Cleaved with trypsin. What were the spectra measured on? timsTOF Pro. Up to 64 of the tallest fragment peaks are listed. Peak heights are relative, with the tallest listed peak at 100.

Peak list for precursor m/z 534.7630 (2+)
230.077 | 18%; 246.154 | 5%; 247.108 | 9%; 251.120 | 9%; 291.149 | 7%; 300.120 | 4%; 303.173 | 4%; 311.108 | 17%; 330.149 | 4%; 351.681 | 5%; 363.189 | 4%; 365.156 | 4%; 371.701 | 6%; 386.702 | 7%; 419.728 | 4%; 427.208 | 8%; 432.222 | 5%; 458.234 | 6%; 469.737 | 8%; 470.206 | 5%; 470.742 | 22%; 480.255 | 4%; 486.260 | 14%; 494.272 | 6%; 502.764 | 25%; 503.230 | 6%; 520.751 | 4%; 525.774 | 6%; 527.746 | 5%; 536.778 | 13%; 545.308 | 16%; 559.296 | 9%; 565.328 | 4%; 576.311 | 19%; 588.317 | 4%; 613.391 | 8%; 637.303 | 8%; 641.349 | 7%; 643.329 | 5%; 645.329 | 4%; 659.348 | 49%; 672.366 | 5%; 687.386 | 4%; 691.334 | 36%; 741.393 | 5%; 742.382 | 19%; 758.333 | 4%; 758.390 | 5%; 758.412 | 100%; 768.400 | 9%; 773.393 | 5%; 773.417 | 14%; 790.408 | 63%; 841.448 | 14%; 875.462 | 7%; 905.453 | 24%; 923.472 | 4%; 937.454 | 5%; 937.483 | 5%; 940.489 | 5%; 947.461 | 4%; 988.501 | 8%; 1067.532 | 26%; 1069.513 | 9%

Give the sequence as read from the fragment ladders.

With a charge of 2+, the precursor at m/z 534.7630 amounts to 1067.511 Da as a neutral molecule.

Stepping through the y ions from the C-terminus, beginning from water plus a proton (19.018):
y(n) 432.222: +413.204 = a stretch of undetermined residues
y(n) 545.308: +113.086 = L/I
y(n) 659.348: +114.040 = N
y(n) 758.412: +99.064 = V
y(n) 905.453: +147.041 = M(+15.99)
Going from the last y ion to the whole peptide (MH+): 163.07 = Y

We read the b series from the N-terminus, starting from a proton (1.007):
b2 311.108: +310.101 = a gap consistent with M(+15.99) + Y
b(n) 637.303: +326.195 = a stretch of undetermined residues
Interval from the last b ion to the full peptide (MH+ less H2O): 413.21 = a stretch of undetermined residues

Together the steps give YM(+15.99)VNL[gap 413.204], with each open stretch written as its mass. L is written for L/I.

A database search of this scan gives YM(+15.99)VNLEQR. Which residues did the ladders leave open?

Gap 413.204 -> EQR (413.202)
Peptide mass: 1067.507 Da (calculated).

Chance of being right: 99%
Annotation: y6 758.412; y5 659.348; parent-CH4SO++ 502.764; y7 905.453; b2 311.108; y4 545.308; b2-CH4SO 247.108; b5 637.303; y3 432.222; y6-NH3 741.393